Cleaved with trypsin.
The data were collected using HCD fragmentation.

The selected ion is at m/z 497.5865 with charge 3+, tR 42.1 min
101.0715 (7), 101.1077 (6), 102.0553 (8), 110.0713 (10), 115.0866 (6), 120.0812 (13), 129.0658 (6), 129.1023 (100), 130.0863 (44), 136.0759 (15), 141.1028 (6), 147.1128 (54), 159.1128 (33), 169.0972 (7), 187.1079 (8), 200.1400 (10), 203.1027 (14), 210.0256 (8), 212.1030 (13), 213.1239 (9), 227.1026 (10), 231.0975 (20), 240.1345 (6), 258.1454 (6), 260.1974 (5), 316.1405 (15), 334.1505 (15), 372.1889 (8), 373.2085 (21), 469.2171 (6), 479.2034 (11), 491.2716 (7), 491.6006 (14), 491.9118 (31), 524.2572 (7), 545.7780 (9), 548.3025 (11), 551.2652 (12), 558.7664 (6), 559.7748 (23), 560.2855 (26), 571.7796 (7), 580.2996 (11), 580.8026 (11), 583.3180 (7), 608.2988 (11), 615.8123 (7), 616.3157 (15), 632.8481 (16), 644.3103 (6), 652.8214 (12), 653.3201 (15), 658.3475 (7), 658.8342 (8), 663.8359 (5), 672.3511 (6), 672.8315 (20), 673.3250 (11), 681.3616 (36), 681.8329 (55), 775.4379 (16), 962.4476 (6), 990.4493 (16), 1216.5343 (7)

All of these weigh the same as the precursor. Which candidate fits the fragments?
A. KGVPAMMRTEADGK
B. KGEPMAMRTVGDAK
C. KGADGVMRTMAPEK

KGADGVMRTMAPEK, candidate C. The b and y ion matches total 5 for A, 4 for B and 11 for C.

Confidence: confident
Peak labels: [(129.1023, "y1-H2O"), (681.8329, "y13^2"), (147.1128, "y1"), (130.0863, "y1-NH3"), (491.9118, "parent-NH3^3"), (560.2855, "y10^2"), (559.7748, "b11^2"), (373.2085, "y3"), (672.8315, "b13^2"), (653.3201, "y12^2"), (551.2652, "b11-NH3^2"), (673.3250, "y13-NH3^2"), (608.2988, "b12^2"), (187.1079, "y3^2"), (102.0553, "imm(E)"), (372.1889, "b4"), (524.2572, "b10^2"), (169.0972, "b2-NH3"), (101.1077, "a1"), (644.3103, "y12-H2O^2"), (258.1454, "y2-H2O"), (240.1345, "b3-NH3")]